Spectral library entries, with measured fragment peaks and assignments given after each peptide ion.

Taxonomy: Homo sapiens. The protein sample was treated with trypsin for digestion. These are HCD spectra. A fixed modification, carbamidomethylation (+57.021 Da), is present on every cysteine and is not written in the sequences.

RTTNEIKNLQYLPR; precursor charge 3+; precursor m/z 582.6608
{1042.567, 3%} | {1031.598, 12%} y8
{949.000, 5%} | {903.503, 49%} y7
{886.478, 5%} y7-NH3 | {884.475, 3%}
{843.468, 23%} b7 | {826.440, 3%} b7-NH3
{822.380, 10%} | {789.460, 30%} y6
{732.396, 6%} | {715.371, 49%} b6
{691.340, 8%} | {687.376, 8%} a6
{676.376, 41%} y5 | {675.322, 7%}
{659.349, 3%} y5-NH3 | {602.288, 59%} b5
{591.318, 3%} b10-NH3++ | {576.983, 30%} precursor-NH3+++
{574.295, 9%} a5 | {572.844, 6%} y9++
{571.309, 5%} | {550.959, 6%}
{548.318, 39%} y4 | {535.799, 6%} b9++
{527.287, 3%} b9-NH3++ | {523.504, 5%}
{521.802, 5%} | {518.305, 4%}
{516.303, 9%} y8++ | {513.291, 2%}
{491.177, 3%} | {479.258, 20%} b8++
{473.247, 10%} b4 | {470.745, 15%} b8-NH3++
{470.252, 9%} b8-H2O++ | {421.744, 3%}
{385.254, 9%} y3 | {343.197, 3%}
{341.216, 2%} | {339.215, 9%}
{272.171, 17%} y2 | {258.144, 5%}
{255.144, 7%} y2-NH3 | {244.165, 7%}
{242.186, 3%} internal-IK | {240.134, 6%}
{227.102, 6%} | {226.154, 13%}
{226.118, 14%} | {200.139, 9%}
{199.108, 6%} | {191.118, 3%}
{183.149, 5%} | {175.119, 17%} y1
{173.092, 6%} | {161.092, 5%}
{159.113, 2%} | {147.113, 13%}
{145.097, 7%} | {136.076, 10%} imm. Y
{130.086, 7%} | {129.102, 100%}
How sure: firm

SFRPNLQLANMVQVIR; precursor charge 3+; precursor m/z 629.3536
{1141.618, 15%} b10 | {1043.615, 34%} y9
{1027.577, 20%} b9 | {956.526, 25%} b8
{941.496, 5%} | {931.515, 26%}
{930.523, 58%} y8 | {928.541, 6%} a8
{914.497, 11%} y8-NH3 isotope | {913.496, 11%} y8-NH3
{870.454, 13%} | {859.483, 100%} y7
{843.448, 86%} b7 | {842.464, 9%} y7-NH3
{816.458, 5%} | {756.422, 5%}
{745.441, 35%} y6 | {715.393, 30%} b6
{713.357, 16%} | {688.395, 12%}
{687.388, 11%} | {636.828, 15%} b11++
{614.400, 79%} y5 | {609.357, 4%}
{602.306, 36%} b5 | {571.306, 5%} b10++
{531.314, 11%} | {515.333, 61%} y4
{514.287, 13%} b9++ | {507.974, 14%}
{498.308, 13%} y4-NH3 | {496.997, 27%}
{478.771, 29%} b8++ | {471.990, 12%}
{470.761, 5%} b8-NH3++ isotope | {470.263, 5%} b8-NH3++
{453.246, 5%} internal-PNLQ | {422.228, 38%} b7++
{413.716, 12%} b7-NH3++ | {402.651, 5%}
{391.209, 19%} b3 | {387.273, 26%} y3
{366.712, 21%} | {358.200, 10%} b6++
{357.184, 11%} | {344.202, 17%}
{315.041, 18%} | {288.204, 13%} y2
{284.010, 20%} | {274.014, 5%}
{273.031, 17%} | {256.005, 5%}
{255.020, 13%} | {242.149, 6%} internal-LQ
{235.109, 8%} b2 | {228.135, 6%} internal-NL
{213.994, 6%} | {207.113, 9%} a2
{200.140, 5%} internal-NL-CO | {175.120, 26%} y1
{147.113, 5%} | {136.076, 11%}
{129.102, 10%} | {120.081, 23%} imm. F
How sure: firm

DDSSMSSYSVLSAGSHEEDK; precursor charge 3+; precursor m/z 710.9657
{1841.108, 7%} | {1805.885, 6%}
{1765.510, 6%} | {1072.501, 36%} y10
{962.127, 7%} | {959.410, 38%} y9
{887.534, 6%} | {872.380, 11%} y8
{801.332, 32%} y7 | {798.366, 7%} y15++
{697.685, 6%} | {687.400, 6%}
{657.290, 8%} y5 | {625.768, 5%}
{587.195, 6%} | {520.228, 6%} y4
{500.147, 6%} | {488.222, 5%}
{460.167, 6%} | {442.160, 9%}
{435.153, 7%} | {419.190, 6%}
{407.163, 6%} | {405.124, 8%} b4
{387.116, 29%} b4-H2O | {381.306, 5%}
{373.173, 4%} y3-H2O | {369.107, 28%}
{359.192, 5%} | {359.122, 9%}
{356.112, 5%} | {351.099, 5%}
{341.111, 18%} | {338.141, 4%}
{318.094, 23%} b3 | {313.438, 5%}
{300.084, 32%} b3-H2O | {288.103, 7%}
{282.073, 8%} | {272.090, 10%}
{262.141, 17%} y2 | {254.714, 3%}
{231.062, 100%} b2 | {207.205, 5%}
{203.067, 62%} a2 | {202.632, 4%}
{185.056, 71%} | {175.072, 4%} internal-SS
{167.046, 7%} | {159.335, 3%}
{159.078, 4%} internal-SA | {157.062, 5%} internal-SS-H2O
{147.113, 8%} y1 | {147.077, 4%} internal-SS-CO
{140.407, 3%} | {136.076, 10%} imm. Y
{130.086, 6%} y1-NH3 | {119.809, 3%}
How sure: firm

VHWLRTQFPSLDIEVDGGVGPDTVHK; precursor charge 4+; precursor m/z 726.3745
{1486.842, 5%} | {1481.766, 6%}
{1480.839, 6%} | {1310.697, 4%}
{1244.637, 10%} | {1181.611, 6%}
{1180.637, 11%} | {1081.520, 39%} y11
{1068.568, 17%} b8 | {1026.018, 21%} b18++
{969.480, 21%} | {966.497, 24%} y10
{937.479, 5%} | {921.497, 7%} b7
{911.481, 6%} b15++ | {910.500, 4%}
{909.473, 12%} y9 | {904.985, 4%}
{862.449, 56%} b14++ isotope | {861.948, 42%} b14++
{860.456, 4%} | {852.454, 7%} y8
{812.918, 5%} | {812.415, 5%}
{797.428, 25%} b13++ | {783.931, 5%}
{783.449, 4%} | {753.386, 72%} y7
{742.407, 4%} | {740.885, 100%} b12++
{721.370, 5%} | {705.718, 11%}
{696.364, 24%} y6 | {691.351, 7%}
{683.375, 9%} b11++ | {674.361, 5%} b11-H2O++
{655.332, 5%} internal-PSLDIE | {627.329, 9%} b10++ isotope
{626.832, 6%} b10++ | {622.824, 5%}
{599.316, 5%} y5 | {541.260, 5%} y11++
{534.788, 7%} b8++ | {484.295, 5%}
{483.752, 6%} y10++ | {426.731, 5%} y8++
{423.211, 8%} b3 | {413.202, 11%} internal-PSLD
{377.196, 28%} y7++ | {348.686, 13%} y6++
{329.145, 6%} internal-VDGG | {284.171, 20%} y2
{243.133, 4%} internal-IE | {237.134, 40%} b2
{230.077, 8%} internal-DGG | {220.107, 9%}
{215.102, 4%} internal-VD | {209.138, 8%} a2
{201.122, 6%} internal-SL | {166.061, 18%}
{147.112, 8%} y1 | {129.102, 11%} y1-H2O
{110.070, 9%} imm. H | {102.054, 21%} imm. E
How sure: firm